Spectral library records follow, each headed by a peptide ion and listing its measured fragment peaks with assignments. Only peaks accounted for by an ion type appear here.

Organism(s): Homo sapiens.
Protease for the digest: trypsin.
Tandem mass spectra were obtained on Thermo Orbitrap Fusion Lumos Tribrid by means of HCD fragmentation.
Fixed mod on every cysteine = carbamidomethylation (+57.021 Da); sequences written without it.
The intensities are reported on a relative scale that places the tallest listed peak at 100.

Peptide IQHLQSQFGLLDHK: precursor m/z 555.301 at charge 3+
101.071 11 imm. Q
110.071 83 imm. H
120.081 100 imm. F
129.102 23 y1-H2O
130.086 18 y1-NH3
147.113 18 y1
251.151 13 int HL
253.093 17 int DH
266.162 19 y2-H2O
284.172 44 y2
313.188 9 y5++
361.200 11 b3-H2O
379.209 48 b3
399.197 16 y3
492.296 12 b4
682.393 25 y6
829.451 17 y7
Confidence: 99%

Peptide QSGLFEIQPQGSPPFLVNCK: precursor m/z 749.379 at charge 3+
120.081 28 imm. F
198.123 10 int QP-CO
226.118 37 int QP
245.128 12 a3
277.117 19 int FE
283.140 16 int PQG
307.143 15 y2
342.180 24 int PPF
358.211 10 a4
369.177 20 b4-NH3
370.172 21 int PQGS
386.204 11 b4
390.204 13 int LFE
421.186 31 y3
455.267 18 int PPFL
487.761 27 y8++
516.249 15 b5-NH3
520.253 23 y4
554.336 19 int PPFLV
633.340 21 y5
644.308 22 b6-H2O
645.292 12 b6-NH3
662.315 20 b6
877.462 36 y7
885.444 11 b8-H2O
974.513 100 y8
1118.570 18 y10
1343.669 13 y12
Confidence: 99%

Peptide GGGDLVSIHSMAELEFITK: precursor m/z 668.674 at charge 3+
110.071 100 imm. H
115.050 44 b2
120.081 96 imm. F
129.102 37 y1-H2O
147.112 33 y1
172.071 26 b3
185.163 23 int LV-CO
213.159 22 int LV
230.077 30 int GGD
248.160 75 y2
287.099 77 b4
338.183 33 int SIH
508.312 29 y4
637.350 24 y5
653.329 57 y11++
802.924 22 y14++
879.475 25 y7
950.530 46 y8
1081.560 26 y9
1168.594 66 y10
Confidence: 99%